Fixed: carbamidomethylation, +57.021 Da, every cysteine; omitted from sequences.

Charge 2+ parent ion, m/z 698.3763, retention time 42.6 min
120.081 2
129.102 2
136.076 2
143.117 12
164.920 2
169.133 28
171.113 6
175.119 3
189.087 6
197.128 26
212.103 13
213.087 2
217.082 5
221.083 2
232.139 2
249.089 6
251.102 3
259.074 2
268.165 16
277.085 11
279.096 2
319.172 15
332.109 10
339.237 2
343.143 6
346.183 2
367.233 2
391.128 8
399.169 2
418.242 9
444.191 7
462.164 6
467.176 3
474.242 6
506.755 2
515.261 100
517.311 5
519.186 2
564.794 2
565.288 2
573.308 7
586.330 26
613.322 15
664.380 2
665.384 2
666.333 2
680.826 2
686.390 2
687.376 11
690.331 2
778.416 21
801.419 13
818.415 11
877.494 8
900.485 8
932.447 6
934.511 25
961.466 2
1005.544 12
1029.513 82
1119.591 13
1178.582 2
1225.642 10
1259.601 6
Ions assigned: 175.12 = y1+ +R, 232.14 = y2+ +G, 586.33 = y6+, 687.38 = y7+ +T, 818.42 = y8+ +M, 1029.51 = y10+ +PN, 515.26 = y10++, 564.79 = y11++ +V, 1225.64 = y12+ +P, 613.32 = y12++, 171.11 = b2+ +AV, 268.17 = b3+ +P, 367.23 = b4+ +V, 143.12 = a2+, 339.24 = a4+, 169.13 = internal VP-CO, 197.13 = internal VP, 212.10 = internal PN, 343.14 = internal PNM, 444.19 = internal PNMT
Best candidate: AVPVPNMTPSAVGR - 0.99
Molecular formula: C60H102N18O18S
Calculated monoisotopic mass: 1394.7340 Da
Share of listed intensity explained: 60%
Bonds covered: 8 of 13
Source protein: Putative pyridoxal-dependent decarboxylase domain-containing protein 2 (PDXDC2P, Q6P474)
Position in protein: 406-419
Taxon: Homo sapiens
Neutral mass: 1394.738 Da

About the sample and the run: The sample under study is from Homo sapiens. Proteins were digested with trypsin. The peptide ions were fragmented by HCD.